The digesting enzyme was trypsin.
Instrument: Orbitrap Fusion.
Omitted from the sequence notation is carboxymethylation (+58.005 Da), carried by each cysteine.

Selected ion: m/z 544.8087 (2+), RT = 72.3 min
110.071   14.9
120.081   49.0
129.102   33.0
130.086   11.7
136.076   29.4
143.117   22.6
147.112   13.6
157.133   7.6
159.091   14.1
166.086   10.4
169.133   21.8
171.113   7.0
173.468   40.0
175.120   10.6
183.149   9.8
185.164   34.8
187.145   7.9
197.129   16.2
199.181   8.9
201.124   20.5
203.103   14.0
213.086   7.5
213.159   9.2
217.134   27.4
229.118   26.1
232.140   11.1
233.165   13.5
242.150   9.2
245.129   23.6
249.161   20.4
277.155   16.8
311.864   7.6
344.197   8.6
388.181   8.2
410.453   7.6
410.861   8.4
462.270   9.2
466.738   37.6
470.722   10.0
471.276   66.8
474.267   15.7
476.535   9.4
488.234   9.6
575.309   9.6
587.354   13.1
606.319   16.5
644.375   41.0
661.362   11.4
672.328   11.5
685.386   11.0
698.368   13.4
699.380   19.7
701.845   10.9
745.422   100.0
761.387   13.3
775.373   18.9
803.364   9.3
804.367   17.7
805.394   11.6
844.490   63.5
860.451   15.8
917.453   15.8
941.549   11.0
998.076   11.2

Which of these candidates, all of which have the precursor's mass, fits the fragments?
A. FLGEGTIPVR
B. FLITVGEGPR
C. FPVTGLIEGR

Choice C, FPVTGLIEGR.

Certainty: 99%
Explained peaks: 175.120 y1; 232.140 y2; 474.267 y4; 587.354 y5; 644.375 y6; 745.422 y7; 844.490 y8; 941.549 y9; 471.276 y9^2; 245.129 b2; 344.197 b3; 462.270 y9-18^2; 217.134 a2; 120.081 immonium F